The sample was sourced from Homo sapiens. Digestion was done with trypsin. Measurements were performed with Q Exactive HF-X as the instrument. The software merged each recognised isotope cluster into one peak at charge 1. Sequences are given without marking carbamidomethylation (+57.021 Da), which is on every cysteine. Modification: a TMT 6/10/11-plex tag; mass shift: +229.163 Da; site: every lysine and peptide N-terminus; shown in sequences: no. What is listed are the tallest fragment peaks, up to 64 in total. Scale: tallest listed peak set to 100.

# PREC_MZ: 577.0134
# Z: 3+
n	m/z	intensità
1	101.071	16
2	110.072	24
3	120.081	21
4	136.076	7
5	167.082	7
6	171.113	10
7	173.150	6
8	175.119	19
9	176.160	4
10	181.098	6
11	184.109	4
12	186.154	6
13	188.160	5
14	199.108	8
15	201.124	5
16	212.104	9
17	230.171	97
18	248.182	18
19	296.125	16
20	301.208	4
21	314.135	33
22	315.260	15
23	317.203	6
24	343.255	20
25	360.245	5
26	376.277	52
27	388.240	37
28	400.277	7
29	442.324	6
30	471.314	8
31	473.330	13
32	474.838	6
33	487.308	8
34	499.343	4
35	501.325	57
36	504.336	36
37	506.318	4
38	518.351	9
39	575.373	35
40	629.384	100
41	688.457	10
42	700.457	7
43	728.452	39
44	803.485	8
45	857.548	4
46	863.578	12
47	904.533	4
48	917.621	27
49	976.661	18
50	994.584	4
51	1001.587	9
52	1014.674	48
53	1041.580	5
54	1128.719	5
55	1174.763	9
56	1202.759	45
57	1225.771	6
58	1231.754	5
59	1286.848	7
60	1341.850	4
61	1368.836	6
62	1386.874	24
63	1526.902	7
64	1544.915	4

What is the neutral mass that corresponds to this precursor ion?
Neutral mass: 1728.018 Da; formula: (m/z − 1.00728) × 3.

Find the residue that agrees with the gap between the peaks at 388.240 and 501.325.
For a gap of 113.085, the match is leucine or isoleucine (L/I), with residue mass 113.084.

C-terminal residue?
Lysine, K.

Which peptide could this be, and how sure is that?
SAIQVPTDLAQK
Chance of being right: 99%

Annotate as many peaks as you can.
* 101.071 = imm Q
* 230.171 = tag ion
* 296.125 = int PTD-H2O
* 314.135 = int PTD
* 317.203 = b1+
* 360.245 = a2+
* 376.277 = y1+
* 388.240 = b2+
* 473.330 = a3+
* 487.308 = y2-NH3+
* 501.325 = b3+
* 504.336 = y2+
* 575.373 = y3+
* 629.384 = b4+
* 688.457 = y4+
* 700.457 = a5+
* 728.452 = b5+
* 803.485 = y5+
* 904.533 = y6+
* 1001.587 = y7+
* 1041.580 = b8+

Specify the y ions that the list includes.
y1, y2, y3, y4, y5, y6 and y7.